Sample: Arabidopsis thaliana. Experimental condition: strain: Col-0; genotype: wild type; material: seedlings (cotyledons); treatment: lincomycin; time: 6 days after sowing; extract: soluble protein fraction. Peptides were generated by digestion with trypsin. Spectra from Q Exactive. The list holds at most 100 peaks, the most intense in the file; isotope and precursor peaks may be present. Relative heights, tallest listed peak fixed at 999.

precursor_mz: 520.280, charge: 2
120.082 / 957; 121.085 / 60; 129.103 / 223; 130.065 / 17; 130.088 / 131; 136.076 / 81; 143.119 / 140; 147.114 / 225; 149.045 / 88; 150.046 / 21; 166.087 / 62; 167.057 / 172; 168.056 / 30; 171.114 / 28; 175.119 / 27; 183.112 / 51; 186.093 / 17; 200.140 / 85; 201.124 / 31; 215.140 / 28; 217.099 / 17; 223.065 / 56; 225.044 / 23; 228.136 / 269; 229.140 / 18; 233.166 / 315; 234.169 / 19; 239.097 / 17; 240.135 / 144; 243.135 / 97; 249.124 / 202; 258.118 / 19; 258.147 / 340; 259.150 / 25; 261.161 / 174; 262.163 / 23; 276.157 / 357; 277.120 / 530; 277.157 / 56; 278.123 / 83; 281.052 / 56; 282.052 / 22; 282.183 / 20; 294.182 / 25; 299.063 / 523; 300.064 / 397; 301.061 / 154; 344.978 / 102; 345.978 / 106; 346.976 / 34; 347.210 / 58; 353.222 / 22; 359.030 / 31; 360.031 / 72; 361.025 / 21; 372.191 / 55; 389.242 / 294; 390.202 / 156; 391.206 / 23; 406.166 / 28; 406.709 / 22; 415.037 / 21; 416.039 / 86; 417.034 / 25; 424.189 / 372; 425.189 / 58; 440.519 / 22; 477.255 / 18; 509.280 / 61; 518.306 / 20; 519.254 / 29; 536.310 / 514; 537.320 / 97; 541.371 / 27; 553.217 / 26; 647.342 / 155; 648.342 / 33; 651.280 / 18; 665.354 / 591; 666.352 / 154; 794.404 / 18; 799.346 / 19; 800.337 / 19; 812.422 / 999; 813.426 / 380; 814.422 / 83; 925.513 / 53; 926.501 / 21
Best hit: GGLFEFLEK 99%
Chemical formula: C50H74N10O14
Bond coverage: 7 of 8
Precursor neutral mass: 1038.545 Da
Order not fixed by the main ion series: none
Fragment matches:
  120.082 imm F
  121.085 imm F isotope
  129.103 y1-H2O
  130.088 y1-NH3
  143.119 GL-CO internal
  147.114 y1
  171.114 GL internal
  200.140 a3
  215.140 LE-CO internal
  228.136 b3
  229.140 b3 isotope
  233.166 LF-CO internal
  234.169 LF-CO internal isotope
  243.135 LE internal
  249.124 FE-CO internal
  258.147 y2-H2O
  259.150 y2-H2O isotope
  261.161 LF internal
  262.163 LF internal isotope
  276.157 y2
  277.120 FE internal
  278.123 FE internal isotope
  372.191 LFE-H2O internal
  389.242 y3
  390.202 LFE internal
  391.206 LFE internal isotope
  424.189 FEF internal
  425.189 FEF internal isotope
  518.306 y4-H2O
  536.310 y4
  647.342 y5-H2O
  648.342 y5-H2O isotope
  665.354 y5
  666.352 y5 isotope
  794.404 y6-H2O
  812.422 y6
  813.426 y6 isotope
  814.422 y6 2nd isotope
  925.513 y7